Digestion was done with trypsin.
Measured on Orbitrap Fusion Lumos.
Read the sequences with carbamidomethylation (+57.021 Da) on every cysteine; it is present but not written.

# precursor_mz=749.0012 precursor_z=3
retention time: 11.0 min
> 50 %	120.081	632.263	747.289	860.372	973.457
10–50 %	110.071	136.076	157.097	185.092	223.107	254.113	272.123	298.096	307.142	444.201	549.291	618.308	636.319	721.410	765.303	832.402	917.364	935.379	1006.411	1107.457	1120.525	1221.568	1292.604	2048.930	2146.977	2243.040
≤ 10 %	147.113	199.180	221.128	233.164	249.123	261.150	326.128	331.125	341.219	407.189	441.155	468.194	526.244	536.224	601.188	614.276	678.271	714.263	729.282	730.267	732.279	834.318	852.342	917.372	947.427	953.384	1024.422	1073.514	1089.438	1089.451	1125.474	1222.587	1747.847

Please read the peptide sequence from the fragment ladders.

The precursor is at m/z 749.0012, its charge is 3+, and its neutral mass is 2243.982 Da.

Here is the y series, read from the C-terminus and starting from water plus a proton (19.018):
y1 147.113: +128.095 = K
y2 307.142: +160.029 = C(+57.02)
y3 444.201: +137.059 = H
y5 632.263: +188.062 = a gap, perhaps G + M, or S + T
y6 747.289: +115.026 = D
y7 860.372: +113.083 = L/I
y8 973.457: +113.085 = L/I
y9 1120.525: +147.068 = F
y10 1221.568: +101.043 = T
y11 1292.604: +71.036 = A
Step from the last y ion to MH+: 952.39 = a gap of unknown composition

b ions: N-terminus first, starting mass one proton (1.007):
b2 185.092: +184.085 = a gap, perhaps P + S
b3 272.123: +87.031 = S
b? 765.303: +493.180 = a gap of unknown composition
b? 852.342: +87.039 = S
b? 953.384: +101.042 = T
b? 1024.422: +71.038 = A
b? 1125.474: +101.052 = T

What the steps support is <gap 184.085>S<gap 493.180>STATFLLD<gap 188.062>HCK; they leave the rest open. L = Leu or Ile.

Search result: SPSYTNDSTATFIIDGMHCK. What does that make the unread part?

The gap of 184.085 is SP, calculated 184.085.
The gap of 493.180 is YTND, calculated 493.181.
The gap of 188.062 is GM, calculated 188.062.
Calculated mass 2243.983 Da; observed 2243.982 Da.

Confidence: very strong
Annotated peaks: H immonium (110.071) | F immonium (120.081) | Y immonium (136.076) | y1 (147.113) | a2 (157.097) | b2 (185.092) | int TF-28 (221.128) | int TF (249.123) | b3-18 (254.113) | b3 (272.123) | int HC (298.096) | y2 (307.142) | int GMH (326.128) | int TND (331.125) | int DGMH (441.155) | y3 (444.201) | y5 (632.263) | int PSYTND (678.271) | y6-18 (729.282) | y6-17 (730.267) | y6 (747.289) | b7 (765.303) | b8-18 (834.318) | b8 (852.342) | y7 (860.372) | b9-18 (935.379) | b9 (953.384) | y8 (973.457) | b10-18 (1006.411) | b10 (1024.422) | b11-18 (1107.457) | y9 (1120.525) | b11 (1125.474) | y10 (1221.568) | y11 (1292.604)